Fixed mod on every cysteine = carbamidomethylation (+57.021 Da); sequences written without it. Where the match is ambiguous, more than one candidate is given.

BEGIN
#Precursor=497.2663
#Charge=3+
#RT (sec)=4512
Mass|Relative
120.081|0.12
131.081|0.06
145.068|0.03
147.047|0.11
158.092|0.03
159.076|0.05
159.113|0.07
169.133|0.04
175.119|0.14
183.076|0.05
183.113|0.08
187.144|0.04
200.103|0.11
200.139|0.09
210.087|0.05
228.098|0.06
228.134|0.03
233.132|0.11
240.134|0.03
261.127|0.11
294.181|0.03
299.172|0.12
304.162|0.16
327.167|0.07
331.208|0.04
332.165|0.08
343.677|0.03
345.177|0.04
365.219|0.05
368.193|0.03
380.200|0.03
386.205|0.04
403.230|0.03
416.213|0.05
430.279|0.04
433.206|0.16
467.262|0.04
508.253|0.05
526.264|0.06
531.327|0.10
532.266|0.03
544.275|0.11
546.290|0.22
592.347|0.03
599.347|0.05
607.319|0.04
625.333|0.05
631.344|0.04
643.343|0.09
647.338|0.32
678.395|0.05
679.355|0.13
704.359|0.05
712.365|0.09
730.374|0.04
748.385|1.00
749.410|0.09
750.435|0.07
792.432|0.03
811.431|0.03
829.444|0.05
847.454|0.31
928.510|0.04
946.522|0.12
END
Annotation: 748.385 = y6+ | 647.338 = y5+ | 847.454 = y7+ | 546.290 = y4+ | 433.206 = y3+ | 304.162 = y2+ | 175.119 = y1+ | 299.172 = int(VAQ) | 946.522 = y8+ | 544.275 = b6+ | 200.103 = int(AQ) | 643.343 = b7+ | 200.139 = int(QV-CO) | 327.167 = b4-H2O+ | 526.264 = b6-H2O+ | 228.098 = b3-H2O+ | 131.081 = a2+ | 625.333 = b7-H2O+ | 159.076 = b2+ | 829.444 = y7-H2O+ | 416.213 = b5+ | 730.374 = y6-H2O+ | 928.510 = y8-H2O+ | 345.177 = b4+ | 386.205 = int(SVAQ) | 158.092 = y1-NH3+ | 228.134 = int(QV)
What it could be: {"ASSVAQVVTTLQ[Deamidated]ER": 0.99}
Mods: deamidation on Q12
Formula: C62H108N18O24
Calculated monoisotopic mass: 1488.7784 Da
Mass error: -0.9 ppm
Matched intensity: 63%
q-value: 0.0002
Neutral mass: 1488.777 Da

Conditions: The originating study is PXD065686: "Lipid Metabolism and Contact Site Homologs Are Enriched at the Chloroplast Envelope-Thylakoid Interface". The specimen is from Lathyrus oleraceus. Sample details: material: chloroplast membrane fraction; extract: sucrose gradient membrane fraction, in-gel tryptic digest. The peptides result from digestion with trypsin. Measured on Orbitrap Eclipse.